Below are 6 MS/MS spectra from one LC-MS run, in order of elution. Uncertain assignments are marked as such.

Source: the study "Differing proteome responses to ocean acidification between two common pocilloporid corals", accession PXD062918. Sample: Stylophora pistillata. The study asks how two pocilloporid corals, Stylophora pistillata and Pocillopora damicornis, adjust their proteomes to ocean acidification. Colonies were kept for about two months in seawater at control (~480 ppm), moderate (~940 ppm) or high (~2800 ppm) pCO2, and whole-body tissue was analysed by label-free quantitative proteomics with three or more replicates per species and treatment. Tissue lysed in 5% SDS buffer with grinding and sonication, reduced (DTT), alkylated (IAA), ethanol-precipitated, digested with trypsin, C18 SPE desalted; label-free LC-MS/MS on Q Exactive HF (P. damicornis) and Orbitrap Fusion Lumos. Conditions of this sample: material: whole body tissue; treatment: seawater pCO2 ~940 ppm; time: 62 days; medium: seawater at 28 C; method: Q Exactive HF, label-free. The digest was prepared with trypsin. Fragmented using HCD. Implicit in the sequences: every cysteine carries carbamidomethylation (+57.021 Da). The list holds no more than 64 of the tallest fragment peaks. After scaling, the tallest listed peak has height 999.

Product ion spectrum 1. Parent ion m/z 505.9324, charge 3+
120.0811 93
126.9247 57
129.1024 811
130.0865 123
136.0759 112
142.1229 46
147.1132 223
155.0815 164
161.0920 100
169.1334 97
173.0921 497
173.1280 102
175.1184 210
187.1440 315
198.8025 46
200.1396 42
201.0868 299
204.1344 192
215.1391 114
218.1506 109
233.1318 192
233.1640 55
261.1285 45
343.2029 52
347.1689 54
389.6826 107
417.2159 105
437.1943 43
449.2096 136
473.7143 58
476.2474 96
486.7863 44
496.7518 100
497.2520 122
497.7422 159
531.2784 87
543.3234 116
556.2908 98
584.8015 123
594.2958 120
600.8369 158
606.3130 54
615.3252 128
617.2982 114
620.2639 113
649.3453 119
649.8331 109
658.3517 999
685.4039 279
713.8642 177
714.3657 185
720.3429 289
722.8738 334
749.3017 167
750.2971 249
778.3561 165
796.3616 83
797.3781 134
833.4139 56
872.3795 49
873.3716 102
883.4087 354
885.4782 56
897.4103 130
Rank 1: AEDDLQRDKVQAK (prob. 98%)
Ion assignments: 129.1024: y1-H2O, 130.0865: y1-NH3, 147.1132: y1, 173.0921: a2, 200.1396: y2-H2O, 201.0868: b2, 218.1506: y2, 486.7863: y8++, 543.3234: y9++, 600.8369: y10++, 649.3453: y11-H2O++, 658.3517: y11++, 713.8642: y12-H2O++, 714.3657: y12-NH3++, 722.8738: y12++

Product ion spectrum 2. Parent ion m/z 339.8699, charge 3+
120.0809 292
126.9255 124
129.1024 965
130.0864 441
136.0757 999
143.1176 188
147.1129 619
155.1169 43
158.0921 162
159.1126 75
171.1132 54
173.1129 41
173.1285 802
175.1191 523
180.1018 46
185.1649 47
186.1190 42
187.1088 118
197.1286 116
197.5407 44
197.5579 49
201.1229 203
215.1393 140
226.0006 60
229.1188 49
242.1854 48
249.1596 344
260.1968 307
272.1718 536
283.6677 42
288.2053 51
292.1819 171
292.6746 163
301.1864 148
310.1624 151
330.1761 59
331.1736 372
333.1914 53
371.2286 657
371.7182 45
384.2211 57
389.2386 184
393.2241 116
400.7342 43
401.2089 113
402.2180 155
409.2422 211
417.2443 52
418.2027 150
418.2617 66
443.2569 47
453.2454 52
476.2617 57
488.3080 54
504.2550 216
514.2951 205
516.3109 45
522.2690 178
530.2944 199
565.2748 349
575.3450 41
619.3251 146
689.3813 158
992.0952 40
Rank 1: SIKNSVEIK (prob. 99%)
Ion assignments: 129.1024: y1-H2O, 130.0864: y1-NH3, 147.1129: y1, 173.1285: a2, 186.1190: y3-H2O++, 201.1229: b2, 242.1854: y2-H2O, 260.1968: y2, 330.1761: internal KNS, 371.2286: y3-H2O, 389.2386: y3, 400.7342: y7-NH3++, 409.2422: y7++, 443.2569: b4, 488.3080: y4, 530.2944: b5, 575.3450: y5, 689.3813: y6

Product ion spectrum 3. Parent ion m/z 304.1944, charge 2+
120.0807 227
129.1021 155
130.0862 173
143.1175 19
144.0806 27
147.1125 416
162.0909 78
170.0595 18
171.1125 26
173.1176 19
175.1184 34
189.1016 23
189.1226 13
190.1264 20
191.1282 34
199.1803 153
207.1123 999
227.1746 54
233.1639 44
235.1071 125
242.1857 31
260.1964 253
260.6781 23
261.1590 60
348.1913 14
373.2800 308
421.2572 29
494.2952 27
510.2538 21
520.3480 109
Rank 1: unidentified

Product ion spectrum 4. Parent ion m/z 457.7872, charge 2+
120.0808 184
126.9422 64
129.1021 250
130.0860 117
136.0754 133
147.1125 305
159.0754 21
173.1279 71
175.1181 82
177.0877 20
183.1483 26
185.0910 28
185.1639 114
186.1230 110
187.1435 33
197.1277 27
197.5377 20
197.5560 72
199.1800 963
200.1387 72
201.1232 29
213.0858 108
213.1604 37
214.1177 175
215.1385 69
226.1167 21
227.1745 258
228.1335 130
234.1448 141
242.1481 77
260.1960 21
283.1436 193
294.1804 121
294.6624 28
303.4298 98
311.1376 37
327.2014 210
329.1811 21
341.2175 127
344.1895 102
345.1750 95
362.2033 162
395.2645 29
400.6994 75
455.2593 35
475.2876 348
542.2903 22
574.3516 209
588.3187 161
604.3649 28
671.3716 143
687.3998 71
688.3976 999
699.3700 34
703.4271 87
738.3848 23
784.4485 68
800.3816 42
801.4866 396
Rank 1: ILNVLQSK (prob. 98%)
Ion assignments: 129.1021: y1-H2O, 130.0860: y1-NH3, 147.1125: y1, 185.1639: internal VL-CO, 186.1230: internal NV-CO, 199.1800: a2, 200.1387: internal LN-CO, 213.1604: internal VL, 214.1177: internal NV, 227.1745: b2, 228.1335: internal LN, 234.1448: y2, 242.1481: internal LQ, 327.2014: internal LNV, 329.1811: internal LQS, 341.2175: b3, 344.1895: y3-H2O, 345.1750: y3-NH3, 362.2033: y3, 455.2593: internal NVLQ, 475.2876: y4, 574.3516: y5, 671.3716: y6-NH3, 688.3976: y6, 784.4485: y7-NH3, 801.4866: y7

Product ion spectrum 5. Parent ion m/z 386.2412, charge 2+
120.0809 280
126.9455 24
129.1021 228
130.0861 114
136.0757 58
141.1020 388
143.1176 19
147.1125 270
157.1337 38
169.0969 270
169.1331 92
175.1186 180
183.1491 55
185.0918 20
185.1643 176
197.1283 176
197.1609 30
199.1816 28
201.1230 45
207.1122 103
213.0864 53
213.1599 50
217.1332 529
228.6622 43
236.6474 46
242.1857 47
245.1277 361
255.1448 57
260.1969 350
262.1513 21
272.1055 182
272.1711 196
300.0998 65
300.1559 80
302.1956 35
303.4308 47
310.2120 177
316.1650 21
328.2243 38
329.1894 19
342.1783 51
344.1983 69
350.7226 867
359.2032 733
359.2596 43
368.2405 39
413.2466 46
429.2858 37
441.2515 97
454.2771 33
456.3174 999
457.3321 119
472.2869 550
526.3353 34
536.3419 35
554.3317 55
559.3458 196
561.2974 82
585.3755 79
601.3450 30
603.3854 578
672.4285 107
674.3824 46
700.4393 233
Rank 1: APFPVLK (prob. 45%); alternatively APFPVIK (prob. 45%)
The I/L forms fit the peaks equally well.
Ion assignments (first sequence): 120.0809: immonium F, 129.1021: y1-H2O, 130.0861: y1-NH3, 141.1020: a2, 147.1125: y1, 169.0969: b2, 169.1331: internal PV-CO, 185.1643: internal VL-CO, 197.1283: internal PV, 213.1599: internal VL, 217.1332: internal PF-CO, 228.6622: y4++, 242.1857: y2-H2O, 245.1277: internal PF, 260.1969: y2, 302.1956: y5++, 310.2120: internal PVL, 316.1650: b3, 342.1783: internal PFP, 344.1983: internal FPV, 350.7226: y6++, 441.2515: internal PFPV, 456.3174: y4, 554.3317: internal PFPVL, 603.3854: y5, 700.4393: y6

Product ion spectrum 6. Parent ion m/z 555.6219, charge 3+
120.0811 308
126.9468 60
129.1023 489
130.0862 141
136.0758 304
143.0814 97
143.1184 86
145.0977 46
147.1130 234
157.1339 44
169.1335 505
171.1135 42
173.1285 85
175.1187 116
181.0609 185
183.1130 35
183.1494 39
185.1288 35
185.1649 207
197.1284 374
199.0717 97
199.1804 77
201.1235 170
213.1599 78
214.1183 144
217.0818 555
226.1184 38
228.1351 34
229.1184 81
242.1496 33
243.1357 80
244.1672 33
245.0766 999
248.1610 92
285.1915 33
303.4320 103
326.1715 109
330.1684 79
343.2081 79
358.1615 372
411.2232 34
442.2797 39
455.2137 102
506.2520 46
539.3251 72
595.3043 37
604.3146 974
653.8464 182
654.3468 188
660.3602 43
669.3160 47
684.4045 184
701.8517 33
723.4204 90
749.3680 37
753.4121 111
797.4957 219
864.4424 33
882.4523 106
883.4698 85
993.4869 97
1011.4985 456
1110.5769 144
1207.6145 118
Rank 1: unassigned